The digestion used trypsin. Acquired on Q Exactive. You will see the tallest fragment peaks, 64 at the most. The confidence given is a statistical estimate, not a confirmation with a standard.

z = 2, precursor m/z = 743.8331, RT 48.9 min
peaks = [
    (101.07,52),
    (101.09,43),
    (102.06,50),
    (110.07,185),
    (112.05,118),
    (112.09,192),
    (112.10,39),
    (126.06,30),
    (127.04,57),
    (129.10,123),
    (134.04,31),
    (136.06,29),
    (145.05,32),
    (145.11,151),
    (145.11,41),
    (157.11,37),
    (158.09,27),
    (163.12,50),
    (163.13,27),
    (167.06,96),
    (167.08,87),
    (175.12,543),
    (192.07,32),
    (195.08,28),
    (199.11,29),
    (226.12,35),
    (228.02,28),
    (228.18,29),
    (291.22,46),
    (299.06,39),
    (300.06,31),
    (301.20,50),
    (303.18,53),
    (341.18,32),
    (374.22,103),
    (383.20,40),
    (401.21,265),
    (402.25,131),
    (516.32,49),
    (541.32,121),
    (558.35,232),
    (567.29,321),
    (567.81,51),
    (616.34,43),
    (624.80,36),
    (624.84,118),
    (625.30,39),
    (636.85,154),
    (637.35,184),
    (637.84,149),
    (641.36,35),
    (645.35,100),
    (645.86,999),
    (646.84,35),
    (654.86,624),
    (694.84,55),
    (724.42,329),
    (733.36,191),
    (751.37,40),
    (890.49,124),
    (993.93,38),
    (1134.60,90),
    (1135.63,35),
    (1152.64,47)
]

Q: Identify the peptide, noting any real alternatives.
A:
  [iTRAQ4plex]-SAVRPS[Phospho]PS[Phospho]PER: 99%

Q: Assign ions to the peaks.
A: y1+ at 175.12 | b6-H3PO4+ at 724.42 | y5-H3PO4+ at 567.29 | y3+ at 401.21 | b4+ at 558.35 | imm(R-NH3) at 112.09 | whole tag at 145.11 | b3+ at 402.25 | b4-NH3+ at 541.32 | precursor-H3PO4++ at 694.84 | b2+ at 303.18 | imm(E) at 102.06 | y3-H2O+ at 383.20 | y1-H2O+ at 157.11 | y1-NH3+ at 158.09

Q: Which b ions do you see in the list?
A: b2, b3 and b4.

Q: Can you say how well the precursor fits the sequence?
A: Against the calculated m/z of 743.8323, the error is +1.1 ppm.

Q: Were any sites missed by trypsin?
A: No, none.

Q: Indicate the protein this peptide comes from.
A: Serine/arginine repetitive matrix protein 2 (Srrm2, Q8BTI8), residues 344 to 354.